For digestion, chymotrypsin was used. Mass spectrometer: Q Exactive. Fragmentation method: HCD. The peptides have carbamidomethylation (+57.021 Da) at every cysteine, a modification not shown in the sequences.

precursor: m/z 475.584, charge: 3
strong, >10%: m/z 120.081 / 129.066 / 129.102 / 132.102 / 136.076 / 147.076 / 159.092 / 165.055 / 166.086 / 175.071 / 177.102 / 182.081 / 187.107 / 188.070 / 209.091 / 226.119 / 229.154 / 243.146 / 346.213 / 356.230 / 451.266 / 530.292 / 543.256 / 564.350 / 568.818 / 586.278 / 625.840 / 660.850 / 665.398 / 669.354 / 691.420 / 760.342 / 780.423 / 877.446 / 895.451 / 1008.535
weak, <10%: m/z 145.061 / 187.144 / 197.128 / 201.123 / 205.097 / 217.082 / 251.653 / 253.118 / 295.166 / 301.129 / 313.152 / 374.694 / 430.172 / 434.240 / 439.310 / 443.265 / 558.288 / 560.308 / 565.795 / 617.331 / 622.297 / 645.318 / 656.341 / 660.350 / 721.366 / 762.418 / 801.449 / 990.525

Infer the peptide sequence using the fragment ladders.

The 3+ precursor at m/z 475.584 corresponds to a neutral mass of 1423.730 Da.

y ladder, starting at 19.018 for water plus a proton, read from the C-terminus:
y1 132.102: +113.084 = L/I
y2 295.166: +163.064 = Y
y3 451.266: +156.100 = R
y4 564.350: +113.084 = L/I
y5 665.398: +101.048 = T
y6 780.423: +115.025 = D
y7 895.451: +115.028 = D
y8 1008.535: +113.084 = L/I
Taking the last y ion from MH+ leaves 416.20 = an open gap

b series, N-terminal residue first, counted from a proton (1.007):
b2 175.071: +174.064 = perhaps S + S
b? 530.292: +355.221 = an open gap
b? 645.318: +115.026 = D
b? 760.342: +115.024 = D

The complement of y 1008.535 lies 242.14 from b 175.071: tentatively E + L/I, or K + N, order unknown

So far the sequence reads [174.064][242.14]LDDTLRYL, with masses in place of the unread parts. Read L as L or I.

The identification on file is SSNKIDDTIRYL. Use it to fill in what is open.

SS weighs 174.064, for the gap of 174.064.
NK weighs 242.138, for the gap of 242.14.
The peptide's calculated mass is 1423.731 Da.

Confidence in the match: 99%
Annotation:
* 132.10 = y1
* 136.08 = imm(Y)
* 147.08 = a2
* 175.07 = b2
* 217.08 = int DT
* 243.15 = int NK
* 295.17 = y2
* 356.23 = int NKI
* 434.24 = y3-NH3
* 451.27 = y3
* 530.29 = b5
* 560.31 = y9-NH3^2+
* 564.35 = y4
* 565.80 = b10^2+
* 568.82 = y9^2+
* 617.33 = y10-NH3^2+
* 625.84 = y10^2+
* 645.32 = b6
* 660.35 = y11-H2O^2+
* 665.40 = y5
* 669.35 = y11^2+
* 760.34 = b7
* 762.42 = y6-H2O
* 780.42 = y6
* 877.45 = y7-H2O
* 895.45 = y7
* 990.53 = y8-H2O
* 1008.54 = y8